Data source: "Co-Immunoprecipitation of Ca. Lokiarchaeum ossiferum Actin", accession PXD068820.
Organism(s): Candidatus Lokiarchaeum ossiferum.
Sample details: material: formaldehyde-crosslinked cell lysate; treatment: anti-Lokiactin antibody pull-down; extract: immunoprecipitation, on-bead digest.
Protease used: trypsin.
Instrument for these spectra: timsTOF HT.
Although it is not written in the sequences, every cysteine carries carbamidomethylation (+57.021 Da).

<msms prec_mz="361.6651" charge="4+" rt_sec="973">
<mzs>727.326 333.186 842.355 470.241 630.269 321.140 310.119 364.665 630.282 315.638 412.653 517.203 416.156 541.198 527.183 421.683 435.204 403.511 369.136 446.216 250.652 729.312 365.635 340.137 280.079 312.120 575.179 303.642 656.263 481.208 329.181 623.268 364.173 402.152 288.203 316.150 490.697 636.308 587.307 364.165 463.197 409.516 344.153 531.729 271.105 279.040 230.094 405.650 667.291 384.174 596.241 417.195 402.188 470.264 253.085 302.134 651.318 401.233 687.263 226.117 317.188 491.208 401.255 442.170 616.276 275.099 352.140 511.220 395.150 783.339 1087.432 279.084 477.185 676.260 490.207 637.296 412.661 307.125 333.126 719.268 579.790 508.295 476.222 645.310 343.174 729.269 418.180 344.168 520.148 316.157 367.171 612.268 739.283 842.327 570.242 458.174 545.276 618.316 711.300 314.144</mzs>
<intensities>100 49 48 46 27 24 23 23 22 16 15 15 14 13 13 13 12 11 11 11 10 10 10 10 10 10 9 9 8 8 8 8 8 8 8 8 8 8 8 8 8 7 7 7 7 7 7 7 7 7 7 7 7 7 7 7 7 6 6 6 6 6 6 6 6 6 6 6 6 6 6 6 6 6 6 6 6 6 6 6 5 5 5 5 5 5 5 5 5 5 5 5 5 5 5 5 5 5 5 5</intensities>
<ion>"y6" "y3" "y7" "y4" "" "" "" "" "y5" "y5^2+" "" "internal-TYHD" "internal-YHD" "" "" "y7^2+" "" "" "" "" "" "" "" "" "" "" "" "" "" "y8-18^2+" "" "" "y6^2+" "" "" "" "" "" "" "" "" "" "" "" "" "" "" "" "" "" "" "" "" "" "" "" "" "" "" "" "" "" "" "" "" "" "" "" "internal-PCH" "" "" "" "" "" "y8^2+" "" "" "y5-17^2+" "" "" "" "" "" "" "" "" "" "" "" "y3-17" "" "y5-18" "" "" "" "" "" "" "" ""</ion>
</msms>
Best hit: TVTYHDPCHTGR
Certainty: 99%
PTMs: only the fixed ones
Elemental formula: C60H90N20O20S
Precursor mass error: -3.3 ppm
Share of listed intensity explained: 35%
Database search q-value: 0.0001
Organism: Candidatus Lokiarchaeum
Residues whose order the peaks leave open: T1-Y4, T10-R12